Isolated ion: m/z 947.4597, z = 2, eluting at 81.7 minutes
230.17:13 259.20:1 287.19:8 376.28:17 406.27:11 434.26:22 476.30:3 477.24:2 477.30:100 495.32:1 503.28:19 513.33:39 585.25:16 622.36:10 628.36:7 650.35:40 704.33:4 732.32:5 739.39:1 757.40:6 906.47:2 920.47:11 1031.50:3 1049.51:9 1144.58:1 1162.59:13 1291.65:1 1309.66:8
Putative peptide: (tmt)-GFC(triox)FLEYEDHK(tmt)
How sure: high
PTMs: a TMT 6/10/11-plex tag on the N-terminus, trioxidation on C3 and a TMT 6/10/11-plex tag on K11
Formula: C80[13C]8H126N16[15N]2O26S
Theoretical neutral mass: 1892.9020 Da
Error: +1.5 ppm
Bond coverage: 10 of 10
Order taken from the database: none
Marked peaks: 230.17 = whole tag, 259.20 = a1, 287.19 = b1, 376.28 = y1, 406.27 = a2, 434.26 = b2, 495.32 = y2-H2O, 513.33 = y2, 585.25 = b3, 628.36 = y3, 704.33 = a4, 732.32 = b4, 739.39 = y4-H2O, 757.40 = y4, 920.47 = y5, 1031.50 = y6-H2O, 1049.51 = y6, 1144.58 = y7-H2O, 1162.59 = y7, 1291.65 = y8-H2O, 1309.66 = y8

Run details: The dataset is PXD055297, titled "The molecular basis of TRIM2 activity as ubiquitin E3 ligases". Organisms in this study: Homo sapiens and Mus musculus. Recorded for this sample: method: TMT isobaric labelling, high pH reversed-phase fractionation, nanoLC-MS/MS DDA; fraction: fraction 11. Digestion of the proteins employed trypsin. Fragmentation mode: HCD.